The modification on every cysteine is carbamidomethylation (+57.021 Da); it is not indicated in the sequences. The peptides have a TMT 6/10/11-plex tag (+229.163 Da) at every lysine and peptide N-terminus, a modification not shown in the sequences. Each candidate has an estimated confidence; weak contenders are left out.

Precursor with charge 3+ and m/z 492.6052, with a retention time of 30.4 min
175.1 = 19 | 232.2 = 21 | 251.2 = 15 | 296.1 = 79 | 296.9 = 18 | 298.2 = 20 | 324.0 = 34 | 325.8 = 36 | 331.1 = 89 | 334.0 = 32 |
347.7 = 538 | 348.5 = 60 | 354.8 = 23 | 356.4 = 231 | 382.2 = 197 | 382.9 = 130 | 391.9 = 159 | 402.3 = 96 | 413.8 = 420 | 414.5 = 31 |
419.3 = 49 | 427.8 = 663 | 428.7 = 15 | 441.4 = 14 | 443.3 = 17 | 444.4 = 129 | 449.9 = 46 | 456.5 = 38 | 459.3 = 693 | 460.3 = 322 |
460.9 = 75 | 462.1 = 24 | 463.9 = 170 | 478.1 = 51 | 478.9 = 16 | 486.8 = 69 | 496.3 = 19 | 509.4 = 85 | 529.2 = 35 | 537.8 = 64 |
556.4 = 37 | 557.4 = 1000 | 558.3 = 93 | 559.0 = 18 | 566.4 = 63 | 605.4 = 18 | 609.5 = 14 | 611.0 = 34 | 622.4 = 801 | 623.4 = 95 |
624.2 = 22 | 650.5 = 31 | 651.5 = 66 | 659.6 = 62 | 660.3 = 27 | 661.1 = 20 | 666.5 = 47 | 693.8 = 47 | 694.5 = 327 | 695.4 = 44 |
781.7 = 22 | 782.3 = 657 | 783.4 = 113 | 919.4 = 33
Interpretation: TLIHCYGGLGR
Confidence in the match: secure
Modifications: only the fixed ones
Formula: C62[13C]4H107N18[15N]O17S
Precursor error: +1.4 ppm
Share of listed intensity explained: 70%
Bonds covered: 10 of 10
Observed mass: 1474.794 Da
Stretches of unproven order: none
Assigned peaks: b3 at 557.4; y6 at 622.4; y5 at 459.3; b5++ at 427.8; y7 at 782.3; b4++ at 347.7; b4 at 694.5; y7++ at 391.9; y10+++ or y7-H2O++ at 382.9; b2 at 444.4; y7 isotope at 783.4; y4 at 402.3; y6 isotope at 623.4; b3 isotope at 558.3; b1 at 331.1; b6++ at 509.4; b10++ at 651.5; b7++ at 537.8; b8++ at 566.4; b4 isotope at 695.4; y8 at 919.4; y2 at 232.2; y1 at 175.1

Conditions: Species in the dataset: Homo sapiens and Mus musculus. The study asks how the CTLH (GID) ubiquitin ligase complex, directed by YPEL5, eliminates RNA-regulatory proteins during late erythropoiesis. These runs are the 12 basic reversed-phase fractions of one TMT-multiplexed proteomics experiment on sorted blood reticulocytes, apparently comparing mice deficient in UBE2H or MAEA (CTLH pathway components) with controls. Sample details: material: sorted blood reticulocytes; method: TMT multiplexed, SPS-MS3 with FAIMS; fraction: BPRP fraction 03. Digestion was done with trypsin. Ion dissociation was performed by CID. Fragment tolerance: 0.5 m/z.